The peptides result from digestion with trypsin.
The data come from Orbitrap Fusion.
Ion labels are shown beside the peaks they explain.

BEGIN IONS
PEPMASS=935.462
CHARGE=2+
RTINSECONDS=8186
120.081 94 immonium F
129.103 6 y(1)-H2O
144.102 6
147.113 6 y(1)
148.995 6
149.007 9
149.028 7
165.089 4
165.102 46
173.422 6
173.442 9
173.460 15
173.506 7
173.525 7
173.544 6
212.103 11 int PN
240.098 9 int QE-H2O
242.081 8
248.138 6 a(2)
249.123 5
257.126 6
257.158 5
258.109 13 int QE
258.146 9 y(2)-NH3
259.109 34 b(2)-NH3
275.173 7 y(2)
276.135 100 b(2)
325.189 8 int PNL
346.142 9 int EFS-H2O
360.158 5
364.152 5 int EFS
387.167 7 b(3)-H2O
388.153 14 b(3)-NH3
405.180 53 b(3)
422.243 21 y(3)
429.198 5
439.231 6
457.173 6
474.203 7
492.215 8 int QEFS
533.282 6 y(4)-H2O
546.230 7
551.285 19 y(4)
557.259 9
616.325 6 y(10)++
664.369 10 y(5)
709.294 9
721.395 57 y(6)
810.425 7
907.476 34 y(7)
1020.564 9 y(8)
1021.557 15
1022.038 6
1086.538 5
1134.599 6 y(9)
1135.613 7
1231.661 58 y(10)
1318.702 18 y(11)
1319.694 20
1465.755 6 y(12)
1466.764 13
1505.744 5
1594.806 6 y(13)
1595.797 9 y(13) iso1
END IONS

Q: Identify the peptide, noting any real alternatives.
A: FQEFSPNLWGLEFQK
Est. probability: 99%
Other possibilities: none in contention

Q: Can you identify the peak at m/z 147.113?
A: m/z 147.113 represents y(1), namely the last residue (K), charge 1+.

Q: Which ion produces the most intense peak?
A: m/z: 276.135 | Ion: b(2) | Description: the first 2 residues (FQ), charge 1+

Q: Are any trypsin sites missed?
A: No site was missed.